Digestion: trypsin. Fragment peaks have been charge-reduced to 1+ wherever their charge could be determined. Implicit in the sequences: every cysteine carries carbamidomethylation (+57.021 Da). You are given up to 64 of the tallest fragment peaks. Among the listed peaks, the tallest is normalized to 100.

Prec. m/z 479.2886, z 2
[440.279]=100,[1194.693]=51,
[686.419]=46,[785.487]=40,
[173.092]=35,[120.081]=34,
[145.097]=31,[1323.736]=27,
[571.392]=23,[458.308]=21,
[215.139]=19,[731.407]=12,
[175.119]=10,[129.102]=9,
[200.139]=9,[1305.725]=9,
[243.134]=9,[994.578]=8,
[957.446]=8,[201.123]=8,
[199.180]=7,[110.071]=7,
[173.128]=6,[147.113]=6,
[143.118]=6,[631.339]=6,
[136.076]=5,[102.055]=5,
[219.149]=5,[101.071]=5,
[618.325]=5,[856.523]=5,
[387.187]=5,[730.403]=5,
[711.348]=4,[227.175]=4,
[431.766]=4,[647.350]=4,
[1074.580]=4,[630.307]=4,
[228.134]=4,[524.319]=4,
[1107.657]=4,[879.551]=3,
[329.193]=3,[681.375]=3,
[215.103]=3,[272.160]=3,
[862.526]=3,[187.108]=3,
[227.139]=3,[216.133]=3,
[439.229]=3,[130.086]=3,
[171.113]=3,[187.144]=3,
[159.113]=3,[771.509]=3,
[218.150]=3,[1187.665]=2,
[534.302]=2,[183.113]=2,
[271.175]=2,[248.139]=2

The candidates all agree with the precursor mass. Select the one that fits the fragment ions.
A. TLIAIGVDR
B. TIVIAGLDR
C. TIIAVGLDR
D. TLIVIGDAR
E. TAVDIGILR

Candidate E, TAVDIGILR. b and y ions that find a matching peak: 3 for A, 3 for B, 3 for C, 3 for D and 9 for E.

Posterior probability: 99%
Assignments: 686.419 [y6], 785.487 [y7], 173.092 [b2], 145.097 [a2], 571.392 [y5], 458.308 [y4], 175.119 [y1], 856.523 [y8], 387.187 [b4], 272.160 [b3], 271.175 [y2-NH3]